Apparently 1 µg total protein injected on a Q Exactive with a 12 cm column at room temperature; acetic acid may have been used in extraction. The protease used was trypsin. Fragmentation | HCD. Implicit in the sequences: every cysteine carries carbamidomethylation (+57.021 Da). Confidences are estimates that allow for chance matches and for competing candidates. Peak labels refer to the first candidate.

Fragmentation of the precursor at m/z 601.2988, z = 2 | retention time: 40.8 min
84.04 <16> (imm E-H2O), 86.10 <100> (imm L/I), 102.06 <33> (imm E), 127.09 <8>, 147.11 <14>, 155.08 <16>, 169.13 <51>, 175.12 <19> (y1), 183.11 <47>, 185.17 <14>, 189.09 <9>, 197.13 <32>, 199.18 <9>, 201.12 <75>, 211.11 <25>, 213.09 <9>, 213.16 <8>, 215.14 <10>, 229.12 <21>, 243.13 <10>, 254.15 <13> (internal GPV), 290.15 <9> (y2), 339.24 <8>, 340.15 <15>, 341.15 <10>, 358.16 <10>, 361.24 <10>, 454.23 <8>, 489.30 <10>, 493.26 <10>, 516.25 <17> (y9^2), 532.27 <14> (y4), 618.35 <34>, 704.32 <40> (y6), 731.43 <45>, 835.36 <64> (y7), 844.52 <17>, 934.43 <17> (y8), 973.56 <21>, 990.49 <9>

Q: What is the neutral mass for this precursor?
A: Applying (m/z − 1.00728) × 2 yields 1200.583 Da.

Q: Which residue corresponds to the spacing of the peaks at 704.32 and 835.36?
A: Measured gap 131.04 versus residue mass 131.04: a match to methionine (M).

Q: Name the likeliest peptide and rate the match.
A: LGPVMGDLEDR (confidence 99%)
Further peaks fit a co-eluting peptide: EVEIIEQTIK [z=2] - y1 147.11, b2 229.12, b3 358.16, y3 361.24, y4 489.30, y5 618.35, y6 731.43, y7 844.52, y8 973.56